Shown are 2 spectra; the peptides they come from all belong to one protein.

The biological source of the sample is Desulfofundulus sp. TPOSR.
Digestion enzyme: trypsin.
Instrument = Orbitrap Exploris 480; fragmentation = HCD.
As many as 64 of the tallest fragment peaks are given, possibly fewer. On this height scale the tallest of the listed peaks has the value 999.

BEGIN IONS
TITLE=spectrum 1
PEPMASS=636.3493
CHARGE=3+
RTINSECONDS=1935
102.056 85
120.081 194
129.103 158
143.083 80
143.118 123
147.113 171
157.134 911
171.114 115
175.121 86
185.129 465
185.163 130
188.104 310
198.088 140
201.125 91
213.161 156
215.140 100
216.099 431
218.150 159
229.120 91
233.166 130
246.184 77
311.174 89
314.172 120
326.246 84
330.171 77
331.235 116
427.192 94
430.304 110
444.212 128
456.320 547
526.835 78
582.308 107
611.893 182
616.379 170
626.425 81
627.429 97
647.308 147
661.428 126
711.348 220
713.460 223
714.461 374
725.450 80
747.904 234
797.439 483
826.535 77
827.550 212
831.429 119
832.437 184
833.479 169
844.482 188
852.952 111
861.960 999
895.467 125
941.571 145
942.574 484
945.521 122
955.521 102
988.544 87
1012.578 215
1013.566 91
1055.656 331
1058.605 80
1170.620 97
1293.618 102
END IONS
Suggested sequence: ALEVNRPDPADALDVLAK [confident, 99%]
Annotated peaks: y1 at 147.113; y2 at 218.150; y3 at 331.235; y4 at 430.304; y8 at 844.482; y10 at 1012.578; y14^2+ at 747.904; y15^2+ at 797.439; y16^2+ at 861.960; b2 at 185.129; b3 at 314.172; b8 at 895.467; y1-H2O at 129.103; y2-NH3 at 201.125; y16-H2O^2+ at 852.952; a2 at 157.134; Imm-E at 102.056
Looks chimeric with: NTLDLSAVPLVK, 2+, precursor 635.38. Ions: b2 at 216.099; y2 at 246.184; b4 at 444.212; y4 at 456.320; y6 at 626.425; y7 at 713.460; y9 at 941.571

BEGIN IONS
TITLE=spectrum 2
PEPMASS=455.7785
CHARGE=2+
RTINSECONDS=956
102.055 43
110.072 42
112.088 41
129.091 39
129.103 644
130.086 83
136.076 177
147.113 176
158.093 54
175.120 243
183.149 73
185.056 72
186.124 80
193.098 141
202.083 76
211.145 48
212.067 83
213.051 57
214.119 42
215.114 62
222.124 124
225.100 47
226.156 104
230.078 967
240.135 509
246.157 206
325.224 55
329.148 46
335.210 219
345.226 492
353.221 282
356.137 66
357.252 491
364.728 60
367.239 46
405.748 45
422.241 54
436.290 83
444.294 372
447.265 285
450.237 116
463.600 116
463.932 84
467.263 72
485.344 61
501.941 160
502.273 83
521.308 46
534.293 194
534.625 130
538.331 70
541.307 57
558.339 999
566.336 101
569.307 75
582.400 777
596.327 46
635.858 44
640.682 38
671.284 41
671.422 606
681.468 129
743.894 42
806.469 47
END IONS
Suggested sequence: [Gln->pyro-Glu]-QKINVVAR [confident, 99%]
Annotated peaks: y1 at 175.120; y2 at 246.157; y3 at 345.226; y4 at 444.294; y5 at 558.339; y6 at 671.422; b2 at 240.135; b3 at 353.221; b4 at 467.263; b5 at 566.336; y1-NH3 at 158.093; y5-NH3 at 541.307; b2-H2O at 222.124; b3-H2O at 335.210; b4-NH3 at 450.237; a3 at 325.224; precursor-NH3^2+ at 447.265; internal NV-CO at 186.124; internal NV at 214.119; Imm-R-NH3 at 112.088

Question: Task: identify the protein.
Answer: Nicotinate-nucleotide--dimethylbenzimidazole phosphoribosyltransferase (cobT, A0A1M6EZJ1, Desulfofundulus thermosubterraneus).

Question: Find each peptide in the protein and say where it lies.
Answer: QKINVVAR (211-218), ALEVNRPDPADALDVLAK (219-236).

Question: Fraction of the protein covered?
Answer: The sequence coverage is 26 of 355 residues, equal to 7%.